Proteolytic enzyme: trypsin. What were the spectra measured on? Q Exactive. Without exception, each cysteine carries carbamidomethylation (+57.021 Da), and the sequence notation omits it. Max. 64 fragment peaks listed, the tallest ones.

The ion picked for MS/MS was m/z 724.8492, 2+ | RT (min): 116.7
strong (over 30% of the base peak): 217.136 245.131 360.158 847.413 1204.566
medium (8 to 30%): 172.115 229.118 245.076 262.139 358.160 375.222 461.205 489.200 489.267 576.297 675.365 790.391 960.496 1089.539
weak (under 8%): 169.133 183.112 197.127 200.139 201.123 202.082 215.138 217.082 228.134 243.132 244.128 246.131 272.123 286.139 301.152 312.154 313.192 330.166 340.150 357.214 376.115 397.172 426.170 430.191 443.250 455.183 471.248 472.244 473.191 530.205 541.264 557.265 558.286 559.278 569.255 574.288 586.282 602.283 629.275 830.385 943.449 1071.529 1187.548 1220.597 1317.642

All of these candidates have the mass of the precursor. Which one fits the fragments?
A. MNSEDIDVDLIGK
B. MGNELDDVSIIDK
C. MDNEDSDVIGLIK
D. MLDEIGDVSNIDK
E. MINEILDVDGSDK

Answer: D

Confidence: 0.99
Matched peaks:
262.139  y(2)
375.222  y(3)
489.267  y(4)
576.297  y(5)
675.365  y(6)
790.391  y(7)
847.413  y(8)
960.496  y(9)
1089.539  y(10)
1204.566  y(11)
1317.642  y(12)
245.131  b(2)
360.158  b(3)
489.200  b(4)
602.283  b(5)
1187.548  b(11)
244.128  y(2)-H2O
357.214  y(3)-H2O
472.244  y(4)-NH3
558.286  y(5)-H2O
830.385  y(8)-NH3
1071.529  y(10)-H2O
217.136  a(2)
461.205  a(4)
574.288  a(5)
200.139  int. NI-CO
201.123  int. LD-CO
202.082  int. SN
215.138  int. EI-CO
217.082  int. DE-CO
228.134  int. NI
229.118  int. LD
243.132  int. EI
245.076  int. DE
272.123  int. GDV
286.139  int. IGD
301.152  int. VSN
340.150  int. LDE-H2O
358.160  int. LDE
430.191  int. SNID